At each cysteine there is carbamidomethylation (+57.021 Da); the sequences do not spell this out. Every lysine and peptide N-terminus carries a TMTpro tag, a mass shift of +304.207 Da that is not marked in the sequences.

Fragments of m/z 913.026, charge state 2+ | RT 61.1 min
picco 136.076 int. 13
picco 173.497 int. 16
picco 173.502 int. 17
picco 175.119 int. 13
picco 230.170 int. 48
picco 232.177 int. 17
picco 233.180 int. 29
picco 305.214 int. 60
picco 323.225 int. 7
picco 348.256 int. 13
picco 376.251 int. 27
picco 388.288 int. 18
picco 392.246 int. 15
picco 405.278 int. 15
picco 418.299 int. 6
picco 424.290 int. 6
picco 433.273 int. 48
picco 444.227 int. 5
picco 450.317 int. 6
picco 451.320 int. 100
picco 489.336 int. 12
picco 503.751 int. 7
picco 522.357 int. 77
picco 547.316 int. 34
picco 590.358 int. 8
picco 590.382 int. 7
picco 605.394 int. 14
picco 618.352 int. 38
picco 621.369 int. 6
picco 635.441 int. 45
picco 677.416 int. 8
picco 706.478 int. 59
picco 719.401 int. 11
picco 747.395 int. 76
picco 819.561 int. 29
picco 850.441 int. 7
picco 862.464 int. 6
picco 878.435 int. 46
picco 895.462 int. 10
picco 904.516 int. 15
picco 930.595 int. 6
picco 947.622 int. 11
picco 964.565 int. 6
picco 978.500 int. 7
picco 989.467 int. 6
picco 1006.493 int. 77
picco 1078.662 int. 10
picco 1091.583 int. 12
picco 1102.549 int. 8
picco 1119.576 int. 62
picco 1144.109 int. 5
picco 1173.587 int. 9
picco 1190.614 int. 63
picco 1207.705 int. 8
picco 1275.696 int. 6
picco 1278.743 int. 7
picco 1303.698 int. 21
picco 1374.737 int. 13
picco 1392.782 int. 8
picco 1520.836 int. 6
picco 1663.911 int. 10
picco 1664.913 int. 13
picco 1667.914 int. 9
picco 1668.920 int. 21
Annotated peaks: 451.320: y_1, 522.357: y_2, 635.441: y_3, 706.478: y_4, 819.561: y_5, 947.622: y_6, 1078.662: y_7, 1207.705: y_8, 1278.743: y_9, 1392.782: y_10, 433.273: b_1, 547.316: b_2, 618.352: b_3, 747.395: b_4, 878.435: b_5, 1006.493: b_6, 1119.576: b_7, 1190.614: b_8, 1303.698: b_9, 1374.737: b_10, 930.595: y_6-NH3, 989.467: b_6-NH3, 1102.549: b_7-NH3, 1173.587: b_8-NH3, 405.278: a_1, 590.358: a_3, 719.401: a_4, 850.441: a_5, 978.500: a_6, 1091.583: a_7, 1275.696: a_9, 904.516: prec-NH3^2+, 444.227: int(MQLA), 305.214: intact tag
ID: QNAEMQLAIAK
P(correct): 99%
Modified residues: only the fixed ones; Explained intensity: 72%; Taxon: Rattus norvegicus; Measured neutral mass: 1824.037 Da

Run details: The sample under study is from Rattus norvegicus. Sample conditions: material: whole brain. Digestion protease: trypsin. The peptide ions were fragmented by HCD; the mass spectrometer was Orbitrap Fusion.